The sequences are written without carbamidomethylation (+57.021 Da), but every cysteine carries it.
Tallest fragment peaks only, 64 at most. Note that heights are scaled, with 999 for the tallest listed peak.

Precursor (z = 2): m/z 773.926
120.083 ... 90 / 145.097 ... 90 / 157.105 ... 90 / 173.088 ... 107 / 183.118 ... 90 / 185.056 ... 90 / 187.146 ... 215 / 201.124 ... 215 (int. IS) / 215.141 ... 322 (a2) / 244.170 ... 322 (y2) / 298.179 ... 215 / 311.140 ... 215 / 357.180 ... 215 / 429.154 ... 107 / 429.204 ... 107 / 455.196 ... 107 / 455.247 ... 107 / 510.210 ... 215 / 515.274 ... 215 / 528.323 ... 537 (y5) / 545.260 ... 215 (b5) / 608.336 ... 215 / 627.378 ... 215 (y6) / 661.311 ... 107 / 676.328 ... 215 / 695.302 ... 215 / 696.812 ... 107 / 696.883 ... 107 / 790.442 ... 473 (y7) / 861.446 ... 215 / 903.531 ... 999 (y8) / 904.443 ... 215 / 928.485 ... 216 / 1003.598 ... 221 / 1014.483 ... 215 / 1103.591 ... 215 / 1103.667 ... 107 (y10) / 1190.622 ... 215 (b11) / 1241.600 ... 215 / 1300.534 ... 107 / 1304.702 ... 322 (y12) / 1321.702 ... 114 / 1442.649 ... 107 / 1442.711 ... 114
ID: EISNTVLYVGNIPK
Match probability: 0.99
Mods: none
Formula: C70H115N17O22
Share of listed intensity explained: 43%
Bonds covered: 9 of 13
Observed mass: 1545.837 Da

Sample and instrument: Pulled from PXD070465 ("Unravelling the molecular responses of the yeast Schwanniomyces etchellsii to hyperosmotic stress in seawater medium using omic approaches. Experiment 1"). Recorded for this sample: organism: Schwanniomyces etchellsii; strain: CECT 11406; material: yeast cells. Protease used: trypsin. The peptides were measured on TripleTOF 6600+.